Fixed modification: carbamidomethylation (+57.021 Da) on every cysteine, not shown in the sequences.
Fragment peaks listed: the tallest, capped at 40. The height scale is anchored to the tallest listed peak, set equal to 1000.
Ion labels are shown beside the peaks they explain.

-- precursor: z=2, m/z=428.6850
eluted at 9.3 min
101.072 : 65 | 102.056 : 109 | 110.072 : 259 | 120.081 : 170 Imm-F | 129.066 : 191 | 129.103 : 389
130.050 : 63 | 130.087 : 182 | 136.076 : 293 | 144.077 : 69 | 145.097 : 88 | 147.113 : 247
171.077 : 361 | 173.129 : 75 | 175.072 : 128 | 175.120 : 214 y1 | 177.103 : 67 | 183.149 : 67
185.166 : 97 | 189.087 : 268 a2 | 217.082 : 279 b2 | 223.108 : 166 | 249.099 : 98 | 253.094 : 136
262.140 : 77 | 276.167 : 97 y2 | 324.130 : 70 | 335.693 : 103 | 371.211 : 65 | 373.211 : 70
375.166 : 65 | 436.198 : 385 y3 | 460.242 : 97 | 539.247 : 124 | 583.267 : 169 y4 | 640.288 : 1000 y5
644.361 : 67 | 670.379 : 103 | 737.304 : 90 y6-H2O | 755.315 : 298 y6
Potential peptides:
* TDGFCTR (prob. 99%)
Molecular formula: C34H53N11O13S | Mass error: +1.1 ppm | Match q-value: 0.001 | Protein: Allantoicase, putative (PF3D7_1440500, Q8IL65) | Neutral mass: 855.355 Da

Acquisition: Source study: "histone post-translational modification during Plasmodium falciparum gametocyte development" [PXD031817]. organism=Plasmodium falciparum 3D7. Recorded for this sample: strain: 3D7; material: gametocytes; extract: acid-extracted histones, in-gel digest. Proteins were subjected to digestion with trypsin. Mass spectrometer: Q Exactive Plus.